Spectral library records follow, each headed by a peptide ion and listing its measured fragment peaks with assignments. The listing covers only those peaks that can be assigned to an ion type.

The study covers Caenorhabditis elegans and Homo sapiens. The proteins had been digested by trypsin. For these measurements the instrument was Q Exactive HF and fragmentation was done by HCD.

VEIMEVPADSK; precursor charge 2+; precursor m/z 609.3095
84.045	11	imm. E-H2O
84.081	13	imm. K-NH3
86.097	84	imm. L/I
102.055	20	imm. E
129.103	19	y1-H2O+
130.086	10	y1-NH3+
147.113	23	y1+
169.133	12	internal VP-CO
197.129	8	internal VP
201.124	62	a2+
215.139	17	internal EI-CO
217.137	21	internal IM-CO
229.118	100	b2+
234.145	19	y2+
243.133	12	internal EI
245.131	14	internal IM
261.091	14	internal ME
284.124	18	internal PAD
342.204	12	b3+
349.172	10	y3+
360.159	8	internal MEV
371.155	8	internal PADS
374.173	13	internal EIM
499.250	14	y5-H2O+
517.262	93	y5+
616.329	20	y6+
745.379	17	y7+
876.418	28	y8+
989.499	8	y9+
Match confidence: 99%